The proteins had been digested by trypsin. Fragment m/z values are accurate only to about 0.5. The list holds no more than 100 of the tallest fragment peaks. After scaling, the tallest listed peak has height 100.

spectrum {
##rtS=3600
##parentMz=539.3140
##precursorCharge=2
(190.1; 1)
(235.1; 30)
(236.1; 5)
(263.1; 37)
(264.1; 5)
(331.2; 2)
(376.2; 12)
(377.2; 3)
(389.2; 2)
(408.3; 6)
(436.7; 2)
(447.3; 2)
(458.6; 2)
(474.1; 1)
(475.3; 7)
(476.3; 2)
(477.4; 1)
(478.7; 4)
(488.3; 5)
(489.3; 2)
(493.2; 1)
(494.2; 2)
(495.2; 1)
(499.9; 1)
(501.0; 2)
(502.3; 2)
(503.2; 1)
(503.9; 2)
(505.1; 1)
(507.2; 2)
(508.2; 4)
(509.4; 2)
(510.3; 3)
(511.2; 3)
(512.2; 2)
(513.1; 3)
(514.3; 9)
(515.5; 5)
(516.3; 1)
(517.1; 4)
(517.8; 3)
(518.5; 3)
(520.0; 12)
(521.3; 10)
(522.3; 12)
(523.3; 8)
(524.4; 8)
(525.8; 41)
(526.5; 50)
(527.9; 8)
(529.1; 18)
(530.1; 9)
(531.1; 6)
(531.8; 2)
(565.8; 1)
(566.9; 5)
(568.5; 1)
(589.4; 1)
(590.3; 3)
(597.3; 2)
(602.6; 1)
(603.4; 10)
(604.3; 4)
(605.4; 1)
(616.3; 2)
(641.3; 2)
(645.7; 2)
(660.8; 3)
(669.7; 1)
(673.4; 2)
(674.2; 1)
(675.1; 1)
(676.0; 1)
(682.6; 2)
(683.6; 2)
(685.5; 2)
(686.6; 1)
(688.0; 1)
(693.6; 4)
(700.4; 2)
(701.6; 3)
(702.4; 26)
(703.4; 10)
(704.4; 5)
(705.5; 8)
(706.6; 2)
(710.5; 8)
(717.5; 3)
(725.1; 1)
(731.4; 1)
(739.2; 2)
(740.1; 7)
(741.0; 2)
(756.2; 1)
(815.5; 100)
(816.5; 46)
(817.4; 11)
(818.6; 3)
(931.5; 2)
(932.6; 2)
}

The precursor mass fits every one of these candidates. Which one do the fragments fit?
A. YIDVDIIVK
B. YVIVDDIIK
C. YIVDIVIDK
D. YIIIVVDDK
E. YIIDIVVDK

B, which is YVIVDDIIK. Counting the matched b and y ions gives 2 for A, 12 for B, 7 for C, 8 for D and 5 for E.

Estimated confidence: secure
Fragment matches: 815.5 is y7 | 816.5 is y7 13C | 263.1 is b2 | 235.1 is a2 | 702.4 is y6 | 376.2 is b3 | 703.4 is y6 13C | 603.4 is y5 | 705.5 is b6 | 475.3 is b4 | 408.3 is y7++ | 488.3 is y4 | 604.3 is y5 13C | 377.2 is b3 13C | 590.3 is b5 | 931.5 is b8 | 489.3 is y4 13C | 476.3 is b4 13C | 706.6 is b6 13C | 932.6 is b8 13C